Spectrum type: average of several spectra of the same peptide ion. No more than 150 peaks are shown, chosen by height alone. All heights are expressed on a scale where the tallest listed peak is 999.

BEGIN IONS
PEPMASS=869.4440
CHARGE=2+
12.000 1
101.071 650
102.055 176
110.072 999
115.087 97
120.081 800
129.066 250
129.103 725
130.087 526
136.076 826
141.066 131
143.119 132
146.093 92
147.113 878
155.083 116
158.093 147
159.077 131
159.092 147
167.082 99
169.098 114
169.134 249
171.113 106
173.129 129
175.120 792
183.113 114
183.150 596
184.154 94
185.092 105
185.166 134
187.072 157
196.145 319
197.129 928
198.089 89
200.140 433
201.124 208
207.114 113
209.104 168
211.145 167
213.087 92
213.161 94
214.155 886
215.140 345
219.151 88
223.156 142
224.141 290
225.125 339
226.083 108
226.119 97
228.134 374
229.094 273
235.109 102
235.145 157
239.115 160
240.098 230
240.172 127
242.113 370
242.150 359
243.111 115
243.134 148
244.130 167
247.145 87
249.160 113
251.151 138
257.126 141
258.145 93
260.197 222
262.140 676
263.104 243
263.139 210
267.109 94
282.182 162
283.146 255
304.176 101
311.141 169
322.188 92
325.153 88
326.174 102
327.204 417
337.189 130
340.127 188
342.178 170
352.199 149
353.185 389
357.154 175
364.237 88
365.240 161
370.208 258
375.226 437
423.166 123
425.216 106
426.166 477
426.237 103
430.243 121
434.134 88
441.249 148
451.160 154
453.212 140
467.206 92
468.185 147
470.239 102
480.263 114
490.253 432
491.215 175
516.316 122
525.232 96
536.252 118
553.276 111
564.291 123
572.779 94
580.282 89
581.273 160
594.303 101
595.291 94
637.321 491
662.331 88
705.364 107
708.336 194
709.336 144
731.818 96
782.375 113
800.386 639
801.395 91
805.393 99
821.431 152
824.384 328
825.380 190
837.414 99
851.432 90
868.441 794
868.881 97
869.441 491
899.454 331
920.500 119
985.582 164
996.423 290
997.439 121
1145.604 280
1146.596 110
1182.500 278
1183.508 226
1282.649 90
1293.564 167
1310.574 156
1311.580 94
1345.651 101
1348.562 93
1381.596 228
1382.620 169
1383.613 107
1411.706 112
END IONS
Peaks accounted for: y1 +K at 147.11 | y2 +D at 262.14 | y3 +L at 375.23 | y4 +D at 490.25 | y5 +F at 637.32 | y6 +Y at 800.39 | y7 +V at 899.45 | b2 +QL at 242.15 | b3 +Q at 370.21 | y1-18 at 129.10 | y1-17 at 130.09 | y2-18 at 244.13 | y6-18 at 782.38 | b2-18 at 224.14 | b2-17 at 225.13 | b3-18 at 352.20 | b3-17 at 353.19 | b4-18 at 480.26 | b5-18 at 594.30 | b5-17 at 595.29 | b7-18 at 821.43 | b8-18 at 920.50 | b11-18 at 1345.65 | a1 at 101.07 | a2 at 214.16 | p(2+) at 869.44 | int NIV at 327.20 | int NNI at 342.18 | int QNN at 357.15 | int YFD at 426.17 | int NNIV at 441.25 | int QNNI at 470.24 | int FDLD at 491.22 | int VYFD at 525.23 | imm F at 120.08 | imm Y at 136.08 | y2 M+1 at 263.14 | y6 M+1 at 801.40
Call: QLQQNNIVYFDLDK (0.99)
Modified residues: none; Theoretical neutral mass: 1736.8733 Da; Matched intensity: 40%; Source protein: Peptidoglycan-associated lipoprotein (pal, P0A912); Organism: Escherichia coli; Order taken from the database: Q1-L2, Q4-I7

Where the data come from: Sample from Escherichia coli. Fragmentation method: HCD.